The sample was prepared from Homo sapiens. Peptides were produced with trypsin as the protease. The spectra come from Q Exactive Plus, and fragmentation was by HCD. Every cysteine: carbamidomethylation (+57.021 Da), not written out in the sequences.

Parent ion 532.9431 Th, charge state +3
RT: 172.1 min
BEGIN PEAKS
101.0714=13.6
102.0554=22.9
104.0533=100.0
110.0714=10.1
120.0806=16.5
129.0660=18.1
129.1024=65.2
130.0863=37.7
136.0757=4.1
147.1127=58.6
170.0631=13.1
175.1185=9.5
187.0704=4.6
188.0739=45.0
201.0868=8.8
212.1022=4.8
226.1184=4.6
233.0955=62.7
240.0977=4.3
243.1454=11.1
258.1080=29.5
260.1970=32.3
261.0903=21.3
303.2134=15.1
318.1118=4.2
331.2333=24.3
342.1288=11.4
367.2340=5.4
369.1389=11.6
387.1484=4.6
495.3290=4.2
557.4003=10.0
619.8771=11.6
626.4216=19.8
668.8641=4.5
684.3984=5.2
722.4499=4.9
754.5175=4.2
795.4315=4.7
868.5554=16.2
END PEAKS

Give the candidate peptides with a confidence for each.
1. MEGAEINKS[+79.9663]LLALK	99%

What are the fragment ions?
Imm-M 104.0533
y1-H2O 129.1024
a2 233.0955
y1 147.1127
y1-NH3 130.0863
y2 260.1970
EGA internal 258.1080
y3 331.2333
Imm-E 102.0554
b2 261.0903
y6-H3PO4 626.4216
GA internal 129.0660
y8-H3PO4 868.5554
GA-CO internal 101.0714
y12-H3PO4^2+ 619.8771
NK internal 243.1454
y5 557.4003
AE internal 201.0868
y13-H3PO4^2+ 684.3984
EGAE internal 387.1484
EG internal 187.0704
y12^2+ 668.8641
EGA-H2O internal 240.0977
b3 318.1118
y7-H3PO4 754.5175

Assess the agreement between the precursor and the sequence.
Calculated m/z: 532.9404; error: +5.1 ppm.